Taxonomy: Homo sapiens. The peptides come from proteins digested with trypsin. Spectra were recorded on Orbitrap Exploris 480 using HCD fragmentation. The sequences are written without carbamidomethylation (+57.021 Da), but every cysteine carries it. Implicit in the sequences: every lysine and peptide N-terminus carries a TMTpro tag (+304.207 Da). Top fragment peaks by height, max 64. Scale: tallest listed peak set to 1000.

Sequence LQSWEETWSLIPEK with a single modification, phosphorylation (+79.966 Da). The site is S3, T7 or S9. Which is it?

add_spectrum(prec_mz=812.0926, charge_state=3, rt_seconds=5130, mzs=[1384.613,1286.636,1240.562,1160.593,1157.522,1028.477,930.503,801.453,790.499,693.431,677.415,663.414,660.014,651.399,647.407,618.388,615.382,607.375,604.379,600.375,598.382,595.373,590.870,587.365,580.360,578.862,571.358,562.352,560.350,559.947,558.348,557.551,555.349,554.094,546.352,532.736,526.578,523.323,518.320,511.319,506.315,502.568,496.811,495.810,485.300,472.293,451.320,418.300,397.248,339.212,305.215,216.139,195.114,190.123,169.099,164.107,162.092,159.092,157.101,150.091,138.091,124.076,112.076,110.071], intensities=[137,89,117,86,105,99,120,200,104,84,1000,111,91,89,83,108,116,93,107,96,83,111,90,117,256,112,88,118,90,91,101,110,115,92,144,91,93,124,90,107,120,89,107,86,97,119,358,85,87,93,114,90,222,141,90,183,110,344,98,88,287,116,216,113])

The modification sits at S3, so the peptide is LQS(ph)WEETWSLIPEK. Modification at S3 explains b5 at 1028.477 and b6 at 1157.522; modification at T7 does not. For y6++ at 495.810, b5 at 1028.477 and b6 at 1157.522, S3 gives a match and placement on S9 gives none.

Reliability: 99%
Interpreted peaks:
159.092 → imm W
305.215 → intact tag
339.212 → y3++
418.300 → b1
451.320 → y1
495.810 → y6++
546.352 → b2
562.352 → y2-H2O
580.360 → y2
615.382 → b3-H3PO4
677.415 → y3
790.499 → y4
801.453 → b4-H3PO4
930.503 → b5-H3PO4
1028.477 → b5
1157.522 → b6
1160.593 → b7-H3PO4
1240.562 → b7-H2O